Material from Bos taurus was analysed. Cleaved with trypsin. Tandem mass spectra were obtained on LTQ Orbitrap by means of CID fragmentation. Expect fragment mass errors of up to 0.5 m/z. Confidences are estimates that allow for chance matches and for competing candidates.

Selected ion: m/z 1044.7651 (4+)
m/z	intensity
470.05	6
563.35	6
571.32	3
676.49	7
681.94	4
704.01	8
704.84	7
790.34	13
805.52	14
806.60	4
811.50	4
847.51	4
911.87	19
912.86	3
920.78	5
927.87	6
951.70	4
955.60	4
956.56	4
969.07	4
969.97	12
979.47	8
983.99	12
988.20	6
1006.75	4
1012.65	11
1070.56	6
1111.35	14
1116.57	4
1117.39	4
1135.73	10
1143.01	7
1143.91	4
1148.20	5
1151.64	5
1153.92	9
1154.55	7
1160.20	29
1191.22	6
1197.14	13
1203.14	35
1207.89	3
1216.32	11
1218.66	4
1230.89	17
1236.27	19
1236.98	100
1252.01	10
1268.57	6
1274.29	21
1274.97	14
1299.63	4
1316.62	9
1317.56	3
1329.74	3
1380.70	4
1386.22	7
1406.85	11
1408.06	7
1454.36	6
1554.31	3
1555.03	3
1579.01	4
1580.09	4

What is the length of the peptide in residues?
Number of residues: 37.

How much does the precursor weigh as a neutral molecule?
It comes to 4175.031 Da, via (m/z − 1.00728) × 4.

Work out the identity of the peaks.
y5 at 563.35, b5 at 571.32, y6 at 676.49, y13++ at 704.01, y15++ at 790.34, y7 at 805.52, y7 isotope at 806.60, y16++ at 847.51, y17++ at 911.87, y18++ at 969.07, y26+++ at 969.97, y27+++ at 1012.65, b9 at 1070.56, y10 at 1135.73, y22++ at 1216.32, y23++ at 1252.01, y34+++ at 1274.29, b22++ at 1299.63, y24++ at 1316.62, y13 at 1406.85, y15 at 1579.01, y15 isotope at 1580.09

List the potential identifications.
[Acetyl]-ADQLTEEQIAEFQEAFSLFDKDGDGTITTKELGTVMR
Reliability: very likely, 90%
Other candidates: nothing close

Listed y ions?
y5, y6, y7, y10, y13, y15, y16, y17, y18, y22, y23, y24, y26, y27 and y34.

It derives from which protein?
Calmodulin-like (CALM, F1MLH6), residues 2 to 38.

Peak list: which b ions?
b5, b9 and b22.